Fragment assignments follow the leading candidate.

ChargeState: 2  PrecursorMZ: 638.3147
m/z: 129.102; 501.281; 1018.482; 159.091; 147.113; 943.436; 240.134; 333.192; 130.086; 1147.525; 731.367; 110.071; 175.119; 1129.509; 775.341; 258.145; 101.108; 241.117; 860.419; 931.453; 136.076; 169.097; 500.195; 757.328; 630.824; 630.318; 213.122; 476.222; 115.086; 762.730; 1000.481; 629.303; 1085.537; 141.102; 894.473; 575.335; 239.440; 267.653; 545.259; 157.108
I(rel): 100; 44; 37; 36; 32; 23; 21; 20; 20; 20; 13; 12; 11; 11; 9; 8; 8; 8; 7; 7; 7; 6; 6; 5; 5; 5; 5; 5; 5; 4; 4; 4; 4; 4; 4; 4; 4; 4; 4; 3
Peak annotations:
a1	101.108
y1-H2O	129.102
y1-NH3	130.086
int PA-CO	141.102
y1	147.113
imm W	159.091
int PA	169.097
b2-H2O	240.134
b2-NH3	241.117
b2	258.145
y2	333.192
y4	501.281
b5	545.259
parent-H2O^2	629.303
y5	630.318
y6	731.367
b7-H2O	757.328
b7	775.341
y7	860.419
y8	931.453
b9	943.436
y9-H2O	1000.481
y9	1018.482
b10	1129.509
y10	1147.525
Proposed sequence: KESAETEPAWK
Chance of being right: 99%
Mods: none | Monoisotopic mass: 1274.6143 Da | Mass error: +0.4 ppm | Matched intensity: 85% | Bonds covered: 9 of 10

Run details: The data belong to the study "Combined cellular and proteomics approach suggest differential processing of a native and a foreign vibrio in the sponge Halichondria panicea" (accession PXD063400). Recorded for this sample: organism: Halichondria panicea; material: dissociated sponge cells. Peptides were produced with trypsin as the protease. Which instrument and fragmentation? Q Exactive Plus and HCD.